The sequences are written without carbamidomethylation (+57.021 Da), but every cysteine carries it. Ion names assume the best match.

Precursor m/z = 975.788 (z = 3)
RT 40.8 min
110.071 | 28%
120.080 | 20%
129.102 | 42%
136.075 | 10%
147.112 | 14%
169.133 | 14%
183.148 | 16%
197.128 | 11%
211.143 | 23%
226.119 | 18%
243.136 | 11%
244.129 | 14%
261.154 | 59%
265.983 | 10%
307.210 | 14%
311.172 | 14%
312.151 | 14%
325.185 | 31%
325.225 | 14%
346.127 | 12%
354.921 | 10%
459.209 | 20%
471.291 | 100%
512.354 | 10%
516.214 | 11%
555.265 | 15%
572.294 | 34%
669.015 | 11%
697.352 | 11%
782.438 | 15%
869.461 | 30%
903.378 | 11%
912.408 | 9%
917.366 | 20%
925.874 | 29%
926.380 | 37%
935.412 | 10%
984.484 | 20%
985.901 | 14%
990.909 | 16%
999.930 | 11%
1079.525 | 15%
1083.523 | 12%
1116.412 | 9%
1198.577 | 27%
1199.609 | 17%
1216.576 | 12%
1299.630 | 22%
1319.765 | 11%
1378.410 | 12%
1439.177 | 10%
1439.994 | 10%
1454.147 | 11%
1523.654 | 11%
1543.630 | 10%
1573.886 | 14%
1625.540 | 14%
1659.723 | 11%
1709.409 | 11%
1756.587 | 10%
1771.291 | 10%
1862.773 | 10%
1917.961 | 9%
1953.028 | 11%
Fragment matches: 147.11: y1 +K; 261.15: y2 +N; 471.29: y4 +PL; 325.23: b3 +KPV; 1079.53: b9; 1216.58: b10 +H; 925.87: b16^2+; 129.10: y1-H2O; 244.13: y2-NH3; 307.21: b3-H2O; 1198.58: b10-H2O; 917.37: b16-NH3^2+; 990.91: b17-NH3^2+; 311.17: int. PVN; 325.19: int. PLN; 110.07: imm H; 120.08: imm F; 136.08: imm Y; 926.38: b16^2+ isotope
Best candidate: KPVNYSQFDHSDSDDDFVSATVPLNK (0.90)
PTMs: none
Molecular formula: C128H189N33O46
Calculated monoisotopic mass: 2924.3464 Da
Intensity explained: 46%
Measured neutral mass: 2924.342 Da
Order not fixed by the main ion series: K1-V3, N4-D9, S11-D16, F17-V22, P23-L24

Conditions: Sample conditions: run type: standard. Acquired with HCD fragmentation. Sample: chemically synthesised peptides.